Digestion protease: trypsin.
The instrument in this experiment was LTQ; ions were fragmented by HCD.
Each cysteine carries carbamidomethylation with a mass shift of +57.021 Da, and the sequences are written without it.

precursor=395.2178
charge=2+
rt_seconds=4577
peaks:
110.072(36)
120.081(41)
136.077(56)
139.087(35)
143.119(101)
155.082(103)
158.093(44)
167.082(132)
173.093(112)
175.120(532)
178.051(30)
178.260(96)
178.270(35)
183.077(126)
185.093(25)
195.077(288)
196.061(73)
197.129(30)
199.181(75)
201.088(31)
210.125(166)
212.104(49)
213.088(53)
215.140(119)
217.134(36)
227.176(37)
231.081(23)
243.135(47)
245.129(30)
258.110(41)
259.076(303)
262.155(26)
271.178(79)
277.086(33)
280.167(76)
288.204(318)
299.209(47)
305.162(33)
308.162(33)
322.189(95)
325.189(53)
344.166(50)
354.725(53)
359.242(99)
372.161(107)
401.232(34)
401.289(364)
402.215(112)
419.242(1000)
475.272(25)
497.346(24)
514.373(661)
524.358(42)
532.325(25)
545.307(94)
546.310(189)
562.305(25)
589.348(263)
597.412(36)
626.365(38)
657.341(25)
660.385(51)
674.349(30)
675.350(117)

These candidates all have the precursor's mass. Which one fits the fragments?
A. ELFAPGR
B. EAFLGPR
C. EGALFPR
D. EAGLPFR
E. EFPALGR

Chosen: D (EAGLPFR). How many b and y ions does each candidate match? 3 for A, 4 for B, 5 for C, 8 for D and 2 for E.

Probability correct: 0.99
Annotated peaks: 419.242 y_3, 175.120 y_1, 589.348 y_5, 183.077 b_2-18, 402.215 y_3-17, 173.093 a_2, 322.189 y_2, 660.385 y_6, 158.093 y_1-17, 120.081 immonium F, 258.110 b_3, 401.232 y_3-18, 305.162 y_2-17, 201.088 b_2, 532.325 y_4